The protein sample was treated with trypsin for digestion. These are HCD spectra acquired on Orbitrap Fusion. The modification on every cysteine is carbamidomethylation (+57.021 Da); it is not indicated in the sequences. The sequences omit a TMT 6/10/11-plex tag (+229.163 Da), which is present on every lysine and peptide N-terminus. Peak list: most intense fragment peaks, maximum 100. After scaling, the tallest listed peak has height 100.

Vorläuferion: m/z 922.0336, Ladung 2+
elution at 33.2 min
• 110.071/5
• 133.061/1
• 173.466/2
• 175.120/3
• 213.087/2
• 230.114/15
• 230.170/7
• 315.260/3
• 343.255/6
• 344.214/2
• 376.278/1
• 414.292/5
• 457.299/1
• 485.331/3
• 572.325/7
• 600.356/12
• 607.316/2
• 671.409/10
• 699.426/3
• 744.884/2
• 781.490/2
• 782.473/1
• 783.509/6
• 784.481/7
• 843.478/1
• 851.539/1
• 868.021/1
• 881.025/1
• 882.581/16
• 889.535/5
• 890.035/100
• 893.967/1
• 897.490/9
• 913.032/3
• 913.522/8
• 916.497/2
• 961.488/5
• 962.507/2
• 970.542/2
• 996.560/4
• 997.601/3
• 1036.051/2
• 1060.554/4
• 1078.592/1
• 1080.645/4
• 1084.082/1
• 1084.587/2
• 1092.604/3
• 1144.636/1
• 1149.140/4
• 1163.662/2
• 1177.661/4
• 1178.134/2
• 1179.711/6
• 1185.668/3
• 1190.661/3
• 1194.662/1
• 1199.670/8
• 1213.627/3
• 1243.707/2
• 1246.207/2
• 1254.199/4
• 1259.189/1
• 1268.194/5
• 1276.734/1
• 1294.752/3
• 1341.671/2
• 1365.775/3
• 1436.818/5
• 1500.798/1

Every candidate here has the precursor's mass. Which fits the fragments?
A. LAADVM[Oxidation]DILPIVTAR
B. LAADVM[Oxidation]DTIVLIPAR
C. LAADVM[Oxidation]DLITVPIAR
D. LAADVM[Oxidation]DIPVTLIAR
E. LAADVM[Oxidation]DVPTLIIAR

Candidate E, LAADVM[Oxidation]DVPTLIIAR.

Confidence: confident
Matched peaks:
- y(1), 175.120
- cleaved tag, 230.170
- a(1), 315.260
- b(1), 343.255
- b(2), 414.292
- b(3), 485.331
- b(4), 600.356
- b(5), 699.426
- y(7), 783.509
- y(8), 882.581
- prec-CH4SO 2+, 890.035
- b(7)-CH4SO, 897.490
- prec-H2O 2+, 913.032
- prec-NH3 2+, 913.522
- b(7), 961.488
- b(8)-CH4SO, 996.560
- y(9), 997.601
- b(8), 1060.554
- y(10)-CH4SO, 1080.645
- y(10), 1144.636
- y(11)-CH4SO, 1179.711
- b(10)-CH4SO, 1194.662
- y(11), 1243.707
- y(13)-CH4SO, 1365.775
- y(14)-CH4SO, 1436.818
- y(14), 1500.798